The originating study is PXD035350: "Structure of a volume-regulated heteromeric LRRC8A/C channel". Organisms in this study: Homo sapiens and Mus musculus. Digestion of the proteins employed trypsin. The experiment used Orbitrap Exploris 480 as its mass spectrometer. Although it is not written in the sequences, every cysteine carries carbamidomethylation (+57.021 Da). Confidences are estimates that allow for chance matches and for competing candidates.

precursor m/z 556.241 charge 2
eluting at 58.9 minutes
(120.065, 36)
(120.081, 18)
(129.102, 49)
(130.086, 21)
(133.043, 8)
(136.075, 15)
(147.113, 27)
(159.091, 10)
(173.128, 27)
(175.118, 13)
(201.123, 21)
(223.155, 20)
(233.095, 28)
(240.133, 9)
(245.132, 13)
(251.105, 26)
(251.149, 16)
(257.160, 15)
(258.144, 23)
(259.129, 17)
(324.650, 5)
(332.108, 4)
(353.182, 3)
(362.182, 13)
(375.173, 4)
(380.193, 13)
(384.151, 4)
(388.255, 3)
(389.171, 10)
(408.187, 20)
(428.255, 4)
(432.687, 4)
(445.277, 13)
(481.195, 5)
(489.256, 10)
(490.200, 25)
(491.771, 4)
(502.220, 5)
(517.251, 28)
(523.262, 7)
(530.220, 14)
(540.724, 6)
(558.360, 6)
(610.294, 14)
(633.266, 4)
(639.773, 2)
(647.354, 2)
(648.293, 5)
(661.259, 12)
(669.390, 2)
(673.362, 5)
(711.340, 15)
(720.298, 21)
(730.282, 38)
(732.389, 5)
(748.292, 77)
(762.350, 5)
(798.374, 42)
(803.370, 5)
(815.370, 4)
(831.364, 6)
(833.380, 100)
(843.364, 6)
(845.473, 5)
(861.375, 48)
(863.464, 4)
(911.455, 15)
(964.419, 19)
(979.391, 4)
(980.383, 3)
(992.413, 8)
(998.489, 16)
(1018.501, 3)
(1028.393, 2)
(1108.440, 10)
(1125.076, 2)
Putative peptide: DREEMSIMT (99%)
Modifications: none
Molecular formula: C43H74N12O18S2
Monoisotopic mass: 1110.4685 Da
Share of listed intensity explained: 39%
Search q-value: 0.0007
Protein match: Intraflagellar transport protein 22 homolog (IFT22, Q9H7X7)
Protein positions: 177-185
Organism: Homo sapiens
Precursor neutral mass: 1110.467 Da
Fragment matches: 120.065 = y1, 233.095 = y2-18, 251.105 = y2, 384.151 = b3-17, 502.220 = a4, 530.220 = b4, 633.266 = a5, 661.259 = b5, 720.298 = a6, 730.282 = b6-18, 748.292 = b6, 833.380 = a7, 843.364 = b7-18, 861.375 = b7, 964.419 = a8, 992.413 = b8
Probable co-eluting peptide: HIEHMESDELGLQK, 3+, precursor 555.93. Ions: 147.113 = y1, 251.149 = b2, 380.193 = b3, 388.255 = y3, 445.277 = y4, 517.251 = b4, 558.360 = y5, 648.293 = b5, 979.391 = b8, 1018.501 = y9, 1108.440 = b9